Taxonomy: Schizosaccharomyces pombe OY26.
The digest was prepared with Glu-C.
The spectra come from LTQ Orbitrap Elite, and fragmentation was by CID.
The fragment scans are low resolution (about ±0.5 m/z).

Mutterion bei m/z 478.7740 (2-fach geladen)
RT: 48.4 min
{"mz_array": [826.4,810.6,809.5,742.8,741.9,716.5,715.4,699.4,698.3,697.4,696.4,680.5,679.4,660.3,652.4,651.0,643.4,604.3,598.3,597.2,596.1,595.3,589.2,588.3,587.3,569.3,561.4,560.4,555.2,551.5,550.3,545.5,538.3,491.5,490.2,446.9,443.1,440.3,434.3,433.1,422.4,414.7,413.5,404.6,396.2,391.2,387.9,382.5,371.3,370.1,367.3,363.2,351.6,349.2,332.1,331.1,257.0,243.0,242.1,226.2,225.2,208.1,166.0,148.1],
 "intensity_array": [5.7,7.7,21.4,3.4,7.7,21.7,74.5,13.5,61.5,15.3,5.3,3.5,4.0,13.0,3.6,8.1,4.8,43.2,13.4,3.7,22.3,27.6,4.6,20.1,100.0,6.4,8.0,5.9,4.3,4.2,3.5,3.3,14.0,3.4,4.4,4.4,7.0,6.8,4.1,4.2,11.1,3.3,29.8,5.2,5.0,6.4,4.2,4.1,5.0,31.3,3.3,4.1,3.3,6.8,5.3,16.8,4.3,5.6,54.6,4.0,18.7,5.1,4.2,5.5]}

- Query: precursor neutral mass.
  Neutral mass: 955.533 Da; formula: (m/z − 1.00728) × 2.

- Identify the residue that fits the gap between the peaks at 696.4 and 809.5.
  The peaks are 113.1 apart, matching leucine or isoleucine (L/I) with residue mass 113.1.

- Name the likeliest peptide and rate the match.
  IQQPKTLE
P(correct): 99%

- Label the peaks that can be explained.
  148.1 y1
225.2 b2-NH3
242.1 b2
370.1 b3
371.3 b3 iso1
422.4 y7 2+
490.2 y4
569.3 y5-H2O
587.3 y5
588.3 y5 iso1
595.3 b5
679.4 b6-NH3
696.4 b6
697.4 y6-H2O
715.4 y6
716.5 y6 iso1
809.5 b7
810.6 b7 iso1
826.4 y7-NH3